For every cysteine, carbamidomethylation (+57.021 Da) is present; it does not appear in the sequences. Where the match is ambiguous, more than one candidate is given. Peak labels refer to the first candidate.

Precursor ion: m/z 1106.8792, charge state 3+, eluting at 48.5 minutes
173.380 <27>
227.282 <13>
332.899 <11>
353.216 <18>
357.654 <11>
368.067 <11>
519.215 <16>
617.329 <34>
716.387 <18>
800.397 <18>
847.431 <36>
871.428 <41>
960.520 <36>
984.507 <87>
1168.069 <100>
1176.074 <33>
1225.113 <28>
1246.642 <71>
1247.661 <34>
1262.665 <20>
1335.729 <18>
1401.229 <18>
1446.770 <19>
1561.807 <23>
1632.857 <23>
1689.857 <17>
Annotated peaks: {"y(5)": 617.33, "y(6) +V": 716.39, "y(7) +M": 847.43, "y(8) +I": 960.52, "y(11) +TNA": 1246.64, "y(13) +SI": 1446.77, "y(14) +D": 1561.81, "y(15) +A": 1632.86, "y(16) +G": 1689.86, "y(23)++": 1168.07, "b(4)": 519.22, "b(7) +PAL": 800.40, "b(8) +A": 871.43, "b(9) +I": 984.51}
Assignment: EM(ox)ELPALAIPEAYGGAGADSITNAIMVEELAR (prob. 0.90)
Mods: oxidation on M2
Mass error: -0.1 ppm
Matched intensity: 69%
Bonds covered: 13 of 31
Protein match: Acyl-CoA dehydrogenase (acdA3, A0A0D8FWK1)
Residues: 68-99
Protein's organism: Ferrimicrobium acidiphilum
Neutral mass: 3317.616 Da
Stretches of unproven order: E1-L4, P5-L7, P10-A16, S20-I21, T22-A24, E28-R32

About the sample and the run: The specimen is from Ferrimicrobium acidiphilum DSM 19497. Conditions of this sample: strain: DSM 19497; material: cells. The digesting enzyme was trypsin. How were the spectra acquired? On Orbitrap Fusion, using HCD.